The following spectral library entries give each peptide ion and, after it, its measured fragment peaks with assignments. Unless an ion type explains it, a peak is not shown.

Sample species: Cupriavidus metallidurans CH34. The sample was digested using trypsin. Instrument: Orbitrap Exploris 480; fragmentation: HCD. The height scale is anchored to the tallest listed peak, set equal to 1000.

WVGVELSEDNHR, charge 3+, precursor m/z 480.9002
159.09 <1000> <imm. W>, 757.32 <786> <y(6)>, 258.16 <446> <a(2)>, 157.10 <355> <internal VG>,
870.41 <313> <y(7)>, 999.45 <264> <y(8)>, 426.22 <246> <y(3)>, 175.12 <211> <y(1)>,
670.29 <198> <y(5)>, 286.14 <197> <internal GVE>, 541.25 <190> <y(4)>, 491.22 <126> <y(8)-18^2+>,
379.16 <103> <y(6)^2+>, 981.44 <86> <y(8)-18>, 256.17 <74> <internal VGV>, 740.30 <74> <y(6)-17>,
243.13 <63> <internal EL>, 739.32 <61> <y(6)-18>, 435.71 <60> <y(7)^2+>, 312.18 <59> <y(2)>,
201.12 <52> <internal LS>, 500.23 <51> <y(8)^2+>
Match confidence: 0.99

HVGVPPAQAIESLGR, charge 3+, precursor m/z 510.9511
393.22 <1000> <b(4)>, 561.30 <483> <y(5)>, 745.42 <474> <y(7)>, 674.39 <414> <y(6)>,
245.64 <396> <b(5)^2+>, 432.26 <333> <y(4)>, 658.37 <269> <b(7)>, 294.17 <231> <b(6)^2+>,
365.23 <190> <a(4)>, 490.28 <189> <b(5)>, 175.12 <181> <y(1)>, 856.45 <161> <y(8)-17>,
873.47 <125> <y(8)>, 237.13 <118> <b(2)>, 329.69 <99> <b(7)^2+>, 630.38 <97> <a(7)>,
158.09 <85> <y(1)-17>, 209.14 <85> <a(2)>, 215.11 <79> <y(2)-17>, 543.29 <76> <y(5)-18>,
201.12 <72> <internal SL>, 297.16 <71> <internal PAQ>, 345.22 <70> <y(3)>, 232.14 <69> <y(2)>,
428.24 <57> <y(8)-18^2+>, 328.20 <55> <y(3)-17>, 944.52 <54> <y(9)>, 266.15 <52> <internal PPA>,
393.72 <46> <b(8)^2+>
Match confidence: 0.99

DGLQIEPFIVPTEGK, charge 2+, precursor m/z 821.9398
531.28 <1000> <y(5)>, 310.21 <793> <internal IVP>, 987.55 <348> <y(9)>, 286.14 <324> <b(3)>,
414.20 <238> <b(4)>, 630.35 <221> <y(6)>, 358.21 <204> <internal PFI>, 457.28 <129> <internal PFIV>,
1116.59 <99> <y(10)>, 258.14 <88> <a(3)>, 513.26 <78> <y(5)-18>, 268.13 <78> <b(3)-18>,
173.06 <77> <b(2)>
Match confidence: 0.99

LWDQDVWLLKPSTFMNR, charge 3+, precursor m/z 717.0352
852.40 <1000> <y(7)>, 159.09 <484> <imm. W>, 359.12 <477> <internal DQD>, 1093.58 <413> <y(9)>,
272.18 <393> <a(2)>, 980.50 <361> <y(8)>, 300.17 <314> <b(2)>, 1206.67 <242> <y(10)>,
458.19 <214> <internal DQDV>, 1392.76 <185> <y(11)>, 755.35 <166> <y(6)>, 175.12 <115> <y(1)>
Match confidence: 0.99